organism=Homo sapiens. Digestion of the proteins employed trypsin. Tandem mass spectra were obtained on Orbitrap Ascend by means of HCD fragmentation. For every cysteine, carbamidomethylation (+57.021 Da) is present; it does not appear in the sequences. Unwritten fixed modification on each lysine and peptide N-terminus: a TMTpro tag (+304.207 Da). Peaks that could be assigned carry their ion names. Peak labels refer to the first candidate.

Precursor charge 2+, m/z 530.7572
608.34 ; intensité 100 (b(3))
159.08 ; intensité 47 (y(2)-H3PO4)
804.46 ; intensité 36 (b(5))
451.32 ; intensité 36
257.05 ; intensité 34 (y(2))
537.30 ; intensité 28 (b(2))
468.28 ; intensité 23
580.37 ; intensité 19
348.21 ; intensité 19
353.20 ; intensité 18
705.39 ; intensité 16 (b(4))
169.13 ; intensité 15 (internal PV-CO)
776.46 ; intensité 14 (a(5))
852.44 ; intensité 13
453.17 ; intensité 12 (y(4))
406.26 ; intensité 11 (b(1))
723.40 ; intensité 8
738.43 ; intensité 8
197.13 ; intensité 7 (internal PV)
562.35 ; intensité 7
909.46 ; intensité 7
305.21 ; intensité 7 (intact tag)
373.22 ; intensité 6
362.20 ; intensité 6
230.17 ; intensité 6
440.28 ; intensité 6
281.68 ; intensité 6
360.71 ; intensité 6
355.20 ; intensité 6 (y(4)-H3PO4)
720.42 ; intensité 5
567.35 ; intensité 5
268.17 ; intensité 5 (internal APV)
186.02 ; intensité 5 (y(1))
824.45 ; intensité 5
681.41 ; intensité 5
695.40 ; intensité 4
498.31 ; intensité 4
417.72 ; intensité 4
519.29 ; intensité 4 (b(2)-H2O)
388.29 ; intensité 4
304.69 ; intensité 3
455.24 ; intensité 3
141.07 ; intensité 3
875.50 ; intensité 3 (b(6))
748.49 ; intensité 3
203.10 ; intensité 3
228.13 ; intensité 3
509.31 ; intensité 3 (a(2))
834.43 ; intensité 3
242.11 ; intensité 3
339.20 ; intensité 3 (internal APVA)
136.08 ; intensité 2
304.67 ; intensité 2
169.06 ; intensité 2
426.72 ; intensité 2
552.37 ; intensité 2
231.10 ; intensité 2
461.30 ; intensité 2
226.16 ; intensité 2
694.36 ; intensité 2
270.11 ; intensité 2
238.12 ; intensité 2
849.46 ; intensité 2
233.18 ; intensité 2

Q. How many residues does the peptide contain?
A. Peptide length = 7 residues.

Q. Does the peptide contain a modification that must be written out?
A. Yes, it is modified: phosphorylation on S7.

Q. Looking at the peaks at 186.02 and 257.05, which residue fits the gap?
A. The spacing of 71.03 matches alanine (A), whose residue mass is 71.04.

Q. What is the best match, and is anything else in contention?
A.
* TMAPVAS[+79.9663] (prob. 99%)

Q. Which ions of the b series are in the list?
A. b1, b2, b3, b4, b5 and b6.

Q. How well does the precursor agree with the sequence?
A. By calculation the m/z is 530.7571, which means an error of +0.2 ppm.

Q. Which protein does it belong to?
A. Replication factor C subunit 2 (RFC2, P35250), residues 348 to 354.